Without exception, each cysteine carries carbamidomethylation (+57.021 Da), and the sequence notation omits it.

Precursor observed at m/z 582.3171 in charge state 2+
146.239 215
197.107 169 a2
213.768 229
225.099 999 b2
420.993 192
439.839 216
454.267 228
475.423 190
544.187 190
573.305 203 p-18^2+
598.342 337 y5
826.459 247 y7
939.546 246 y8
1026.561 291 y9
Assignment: HSILDTHGRK (0.90)
Modifications: none
Elemental formula: C49H82N18O15
Calculated monoisotopic mass: 1162.6207 Da
Intensity explained: 63%
Backbone bonds with an ion: 4 of 9
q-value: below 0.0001
Species: Homo sapiens

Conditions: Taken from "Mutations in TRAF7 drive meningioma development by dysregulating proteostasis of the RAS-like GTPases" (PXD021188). Sampled organism(s): Homo sapiens. The sample: material: primary meningeal cells; extract: tryptic digest, total proteome. The protease here was trypsin. Which instrument? Q Exactive HF.